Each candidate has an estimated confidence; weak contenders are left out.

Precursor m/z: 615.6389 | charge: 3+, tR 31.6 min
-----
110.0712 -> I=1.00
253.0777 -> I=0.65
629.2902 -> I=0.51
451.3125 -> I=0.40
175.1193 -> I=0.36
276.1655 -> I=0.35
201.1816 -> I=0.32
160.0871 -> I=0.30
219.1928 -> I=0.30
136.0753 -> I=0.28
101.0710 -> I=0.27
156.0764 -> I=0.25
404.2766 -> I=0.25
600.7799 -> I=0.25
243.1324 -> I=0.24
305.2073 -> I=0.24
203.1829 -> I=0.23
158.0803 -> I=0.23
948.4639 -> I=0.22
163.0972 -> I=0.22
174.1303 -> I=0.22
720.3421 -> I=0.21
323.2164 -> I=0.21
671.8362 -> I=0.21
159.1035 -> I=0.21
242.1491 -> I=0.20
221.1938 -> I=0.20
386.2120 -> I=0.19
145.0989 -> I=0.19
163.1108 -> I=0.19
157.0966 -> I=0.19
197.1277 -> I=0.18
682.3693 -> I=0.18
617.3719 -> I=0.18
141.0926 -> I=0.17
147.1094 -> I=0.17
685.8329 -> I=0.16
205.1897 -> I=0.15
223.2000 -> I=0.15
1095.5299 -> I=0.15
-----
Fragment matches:
ion	m/z
b1	404.2766
b3	682.3693
b5	948.4639
b7++	600.7799
b8++	629.2902
b9++	685.8329
y2-H2O	242.1491
y2-NH3	243.1324
b10-H2O++	720.3421
imm. Q	101.0710
imm. H	110.0712
imm. Y	136.0753
Putative peptide: [+304.2054]-VYDHEHDGLSQQL [almost certain]
Matched intensity: 36%
Bonds covered: 6 of 12
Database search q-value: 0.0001
Termini: one end was not made by the enzyme

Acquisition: organism=Penaeus vannamei. Recorded for this sample: material: hepatopancreas; treatment: white spot syndrome virus infection; time: 12 h post infection. Protein cleavage by trypsin. Measurements were performed with Q Exactive HF as the instrument.